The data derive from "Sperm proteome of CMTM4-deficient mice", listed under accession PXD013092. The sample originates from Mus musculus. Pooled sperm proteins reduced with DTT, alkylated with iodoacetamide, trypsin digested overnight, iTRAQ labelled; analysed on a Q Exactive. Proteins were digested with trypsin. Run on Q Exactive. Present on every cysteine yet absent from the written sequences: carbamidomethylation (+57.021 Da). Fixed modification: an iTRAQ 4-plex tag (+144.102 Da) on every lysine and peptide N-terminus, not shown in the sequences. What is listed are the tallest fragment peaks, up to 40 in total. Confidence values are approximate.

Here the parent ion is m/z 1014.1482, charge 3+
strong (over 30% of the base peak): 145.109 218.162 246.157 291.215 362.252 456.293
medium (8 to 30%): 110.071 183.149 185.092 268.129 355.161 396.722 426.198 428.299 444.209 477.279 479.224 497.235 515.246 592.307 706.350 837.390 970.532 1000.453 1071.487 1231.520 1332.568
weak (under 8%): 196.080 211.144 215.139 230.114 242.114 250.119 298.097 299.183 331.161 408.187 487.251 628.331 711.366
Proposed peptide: TPLPSTSAAITINCHTCAYMNDDAK
Certainty: 0.99
Next best: nothing close
Molecular formula: C122[13C]6H206N34[15N]2O43S3 | Theoretical neutral mass: 3039.4344 Da | Precursor mass error: -3.8 ppm | Cleavages seen: 13 of 24 | From protein: Acrosomal protein SP-10 (Acrv1, P50289) | Residues the ladder does not order: P2-L3, P4-A9, I10-H15
Assigned peaks:
  110.071 H immonium
  145.109 cleaved tag
  183.149 PL-CO internal
  185.092 PS internal
  211.144 PL internal
  215.139 IT internal
  218.162 a1
  230.114 SAA internal
  246.157 b1
  291.215 y1
  298.097 CH internal
  331.161 TSAA internal
  362.252 y2
  428.299 a3
  444.209 PSTSA internal
  456.293 b3
  477.279 y3
  515.246 PSTSAA internal
  592.307 y4
  706.350 y5
  837.390 y6
  970.532 b9
  1000.453 y7
  1071.487 y8
  1231.520 y9
  1332.568 y10